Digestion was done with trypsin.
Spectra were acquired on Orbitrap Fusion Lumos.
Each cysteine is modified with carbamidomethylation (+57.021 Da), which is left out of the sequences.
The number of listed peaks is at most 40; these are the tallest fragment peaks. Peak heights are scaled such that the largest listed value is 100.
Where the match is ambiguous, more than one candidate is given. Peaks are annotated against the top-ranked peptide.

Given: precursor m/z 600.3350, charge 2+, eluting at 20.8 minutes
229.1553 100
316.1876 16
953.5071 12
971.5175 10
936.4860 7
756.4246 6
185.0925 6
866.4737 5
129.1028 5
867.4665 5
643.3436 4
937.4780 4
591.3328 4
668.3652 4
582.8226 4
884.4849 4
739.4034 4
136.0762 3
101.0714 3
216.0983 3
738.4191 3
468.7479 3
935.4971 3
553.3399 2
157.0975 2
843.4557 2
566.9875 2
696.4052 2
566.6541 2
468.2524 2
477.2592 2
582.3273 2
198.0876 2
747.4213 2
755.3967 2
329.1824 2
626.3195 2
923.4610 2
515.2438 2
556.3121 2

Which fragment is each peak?
229.1553 y2 | 316.1876 y3 | 953.5071 b9-H2O | 971.5175 b9 | 756.4246 b7 | 185.0925 internal-SP | 866.4737 b8-H2O | 867.4665 b8-NH3 | 591.3328 parent-H2O²⁺ | 668.3652 b6-NH3 | 884.4849 b8 | 739.4034 b7-NH3 | 101.0714 a1 | 216.0983 b2 | 738.4191 b7-H2O | 553.3399 b5-NH3 | 157.0975 internal-SP-CO | 477.2592 b9-H2O²⁺ | 198.0876 b2-H2O | 329.1824 b3

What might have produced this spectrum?
QSLKLDAQSPL
Reliability: 99%

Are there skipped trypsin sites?
The chain stayed uncut after K4, which makes 1.

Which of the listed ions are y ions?
y2 and y3.